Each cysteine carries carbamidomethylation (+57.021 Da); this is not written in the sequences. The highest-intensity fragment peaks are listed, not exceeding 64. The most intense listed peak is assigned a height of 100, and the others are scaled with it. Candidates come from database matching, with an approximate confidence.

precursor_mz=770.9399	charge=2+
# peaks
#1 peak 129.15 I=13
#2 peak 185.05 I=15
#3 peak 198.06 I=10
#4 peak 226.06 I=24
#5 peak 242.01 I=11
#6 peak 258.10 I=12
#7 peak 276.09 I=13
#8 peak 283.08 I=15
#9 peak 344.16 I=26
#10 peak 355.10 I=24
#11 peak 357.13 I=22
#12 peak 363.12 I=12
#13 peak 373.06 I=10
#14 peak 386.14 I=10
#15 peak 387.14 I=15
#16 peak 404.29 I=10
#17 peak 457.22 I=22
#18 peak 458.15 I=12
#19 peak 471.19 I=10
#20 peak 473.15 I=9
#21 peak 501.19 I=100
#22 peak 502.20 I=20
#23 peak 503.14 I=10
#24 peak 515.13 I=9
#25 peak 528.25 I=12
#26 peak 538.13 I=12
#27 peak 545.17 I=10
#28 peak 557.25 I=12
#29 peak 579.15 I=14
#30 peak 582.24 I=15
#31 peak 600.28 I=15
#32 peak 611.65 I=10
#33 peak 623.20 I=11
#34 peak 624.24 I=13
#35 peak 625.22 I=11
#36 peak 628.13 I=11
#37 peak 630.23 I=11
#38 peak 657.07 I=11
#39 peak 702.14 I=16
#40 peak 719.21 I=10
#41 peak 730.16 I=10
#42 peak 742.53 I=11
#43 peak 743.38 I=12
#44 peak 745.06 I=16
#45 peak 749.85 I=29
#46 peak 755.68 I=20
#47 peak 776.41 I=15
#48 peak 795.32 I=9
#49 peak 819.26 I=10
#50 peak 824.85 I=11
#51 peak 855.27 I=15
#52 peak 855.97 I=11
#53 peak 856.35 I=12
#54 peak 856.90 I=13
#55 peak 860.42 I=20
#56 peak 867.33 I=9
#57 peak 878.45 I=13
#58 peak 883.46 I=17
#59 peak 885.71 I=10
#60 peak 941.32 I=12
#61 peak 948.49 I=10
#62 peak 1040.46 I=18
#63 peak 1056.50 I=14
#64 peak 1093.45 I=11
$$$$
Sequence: LAGDKPVFLVPQEK
Assignment confidence: 0.99
Competing matches: n/a
Mods: none | Chemical formula: C72H117N17O20 | Precursor mass error: -0.5 ppm | Cleavages seen: 10 of 13 | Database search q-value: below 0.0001 | Source protein: Arsenite-activated ATPase ArsA (Tery_2327, Q112M5) | Location: 277-290 | Residues whose order the peaks leave open: L1-A2, F8-L9, E13-K14
Ions assigned: 276.09 -> y2 | 404.29 -> y3 | 501.19 -> y4 | 600.28 -> y5 | 860.42 -> y7 | 1056.50 -> y9 | 185.05 -> b2 | 242.01 -> b3 | 357.13 -> b4 | 582.24 -> b6 | 1040.46 -> b10 | 258.10 -> y2-H2O | 386.14 -> y3-H2O | 387.14 -> y3-NH3 | 457.22 -> a5 | 502.20 -> y4 iso1

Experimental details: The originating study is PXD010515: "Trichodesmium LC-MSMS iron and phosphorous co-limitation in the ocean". Taxon: Trichodesmium erythraeum IMS101. Sample conditions: strain: IMS101. Cleavage enzyme: trypsin. Spectra from Orbitrap Fusion. Fragment m/z values are accurate only to about 0.5.